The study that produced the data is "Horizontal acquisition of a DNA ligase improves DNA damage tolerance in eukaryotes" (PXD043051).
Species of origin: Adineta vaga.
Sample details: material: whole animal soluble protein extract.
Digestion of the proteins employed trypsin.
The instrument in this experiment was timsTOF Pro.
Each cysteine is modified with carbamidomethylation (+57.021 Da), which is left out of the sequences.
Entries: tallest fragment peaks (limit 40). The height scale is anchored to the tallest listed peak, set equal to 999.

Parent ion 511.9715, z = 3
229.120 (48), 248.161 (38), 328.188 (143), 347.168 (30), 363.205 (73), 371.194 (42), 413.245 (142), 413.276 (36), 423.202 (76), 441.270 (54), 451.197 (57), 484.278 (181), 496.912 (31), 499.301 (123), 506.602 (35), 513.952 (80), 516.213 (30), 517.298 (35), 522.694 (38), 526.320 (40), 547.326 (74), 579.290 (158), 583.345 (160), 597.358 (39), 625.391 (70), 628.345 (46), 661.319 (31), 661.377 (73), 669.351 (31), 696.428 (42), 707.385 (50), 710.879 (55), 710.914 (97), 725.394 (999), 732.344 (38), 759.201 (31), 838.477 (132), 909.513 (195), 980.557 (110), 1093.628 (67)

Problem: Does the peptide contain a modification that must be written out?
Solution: No modification to report.

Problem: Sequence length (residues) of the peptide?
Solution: 14 residues in total.

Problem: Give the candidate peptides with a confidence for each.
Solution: LVDIIAAIPESHKK
Chance of being right: 0.99

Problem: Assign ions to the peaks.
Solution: int. DI at 229.120 | b3 at 328.188 | y6++ at 363.205 | a4 at 413.276 | b4 at 441.270 | int. PESH at 451.197 | y4 at 499.301 | y10++ at 547.326 | int. PESHK at 579.290 | b6 at 625.391 | y5 at 628.345 | y12++ at 661.377 | b7 at 696.428 | y6-H2O at 707.385 | y13++ at 710.914 | y6 at 725.394 | y7 at 838.477 | y8 at 909.513 | y9 at 980.557 | y10 at 1093.628